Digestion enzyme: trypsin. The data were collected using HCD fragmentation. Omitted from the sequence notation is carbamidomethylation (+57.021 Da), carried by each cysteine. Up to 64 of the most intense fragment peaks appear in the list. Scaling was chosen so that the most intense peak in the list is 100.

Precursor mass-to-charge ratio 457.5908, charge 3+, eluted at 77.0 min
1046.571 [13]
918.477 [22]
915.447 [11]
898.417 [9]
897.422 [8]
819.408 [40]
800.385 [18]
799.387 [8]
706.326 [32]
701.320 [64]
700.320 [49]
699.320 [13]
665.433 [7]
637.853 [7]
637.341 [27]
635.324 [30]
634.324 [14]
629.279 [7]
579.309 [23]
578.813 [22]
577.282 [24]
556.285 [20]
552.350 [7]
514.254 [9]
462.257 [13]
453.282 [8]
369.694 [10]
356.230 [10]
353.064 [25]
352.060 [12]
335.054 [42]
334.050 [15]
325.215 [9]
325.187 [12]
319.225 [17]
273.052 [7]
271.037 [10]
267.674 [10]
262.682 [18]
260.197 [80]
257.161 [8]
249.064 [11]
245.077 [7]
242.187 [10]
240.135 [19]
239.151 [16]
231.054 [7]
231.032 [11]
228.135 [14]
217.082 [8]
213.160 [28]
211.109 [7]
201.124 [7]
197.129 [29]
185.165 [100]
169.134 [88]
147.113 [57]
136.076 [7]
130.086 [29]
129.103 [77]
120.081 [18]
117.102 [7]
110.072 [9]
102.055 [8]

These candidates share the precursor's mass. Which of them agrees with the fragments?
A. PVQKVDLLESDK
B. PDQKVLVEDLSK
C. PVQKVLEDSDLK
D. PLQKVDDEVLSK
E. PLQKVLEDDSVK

C
Matched b and y ions: 8 for A, 2 for B, 14 for C, 1 for D and 2 for E.

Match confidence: almost certain, 99%
Ion assignments: a(2) (169.134); y(2) (260.197); y(1)-H2O (129.103); y(1) (147.113); y(7) (819.408); y(6) (706.326); b(2) (197.129); y(1)-NH3 (130.086); y(5) (577.282); y(10)-NH3++ (579.309); y(8) (918.477); y(10)-H2O++ (578.813); b(10)++ (556.285); y(4) (462.257); y(9) (1046.571); b(3) (325.187); int VQK (356.230); b(5)-H2O++ (267.674); y(2)-H2O (242.187); imm. E (102.055); b(4) (453.282); b(5) (552.350); b(6) (665.433)